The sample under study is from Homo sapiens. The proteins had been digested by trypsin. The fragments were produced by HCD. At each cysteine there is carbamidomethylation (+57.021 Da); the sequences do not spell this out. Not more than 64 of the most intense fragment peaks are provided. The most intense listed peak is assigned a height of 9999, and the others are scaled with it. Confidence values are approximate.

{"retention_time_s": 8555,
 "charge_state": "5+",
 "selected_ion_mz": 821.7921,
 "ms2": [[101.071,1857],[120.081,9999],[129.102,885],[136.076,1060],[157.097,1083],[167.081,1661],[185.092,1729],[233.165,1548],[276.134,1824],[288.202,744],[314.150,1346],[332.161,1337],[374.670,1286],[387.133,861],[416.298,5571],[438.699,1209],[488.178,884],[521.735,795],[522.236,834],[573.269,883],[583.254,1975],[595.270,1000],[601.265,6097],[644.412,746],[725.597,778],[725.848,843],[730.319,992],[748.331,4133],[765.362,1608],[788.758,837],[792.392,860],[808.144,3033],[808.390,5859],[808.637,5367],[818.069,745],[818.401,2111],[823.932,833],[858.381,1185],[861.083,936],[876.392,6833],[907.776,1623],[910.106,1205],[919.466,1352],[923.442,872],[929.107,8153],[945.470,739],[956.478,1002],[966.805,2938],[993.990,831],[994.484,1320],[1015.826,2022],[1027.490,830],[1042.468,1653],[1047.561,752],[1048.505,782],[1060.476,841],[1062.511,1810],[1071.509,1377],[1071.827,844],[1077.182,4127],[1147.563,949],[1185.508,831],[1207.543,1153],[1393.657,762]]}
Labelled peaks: 416.298 (y3) | 644.412 (y5) | 919.466 (y7) | 1047.561 (y8) | 993.990 (y16++) | 1062.511 (y17++) | 1147.563 (y19++) | 818.069 (y21+++) | 861.083 (y22+++) | 929.107 (y24+++) | 966.805 (y25+++) | 1015.826 (y26+++) | 1077.182 (y28+++) | 387.133 (b3) | 488.178 (b4) | 601.265 (b5) | 748.331 (b6) | 876.392 (b7) | 1060.476 (b9) | 1207.543 (b10) | 129.102 (y1-H2O) | 583.254 (b5-H2O) | 730.319 (b6-H2O) | 858.381 (b7-H2O) | 1042.468 (b9-H2O) | 573.269 (a5) | 157.097 (internal PS-CO) | 167.081 (internal PS-H2O) | 185.092 (internal PS) | 276.134 (internal FQ) | 314.150 (internal PSF-H2O) | 332.161 (internal PSF) | 101.071 (imm. Q) | 120.081 (imm. F) | 136.076 (imm. Y) | 818.401 (y21+++ isotope) | 994.484 (y16++ isotope)
Putative peptide: CPETLFQPSFIGM[Oxidation]ESAGIHETTYNSIMKCDIDIRK (98%)
Modifications: oxidation on M13 | Elemental formula: C177H278N46O58S4 | Monoisotopic mass: 4103.9101 Da | Explained intensity: 69% | Precursor neutral mass: 4103.924 Da | Stretches of unproven order: C1-E3, P8-S9, G12-M13, S15-A16, G17-I18, E20-M27, C29-D30, I31-D32, I33-K35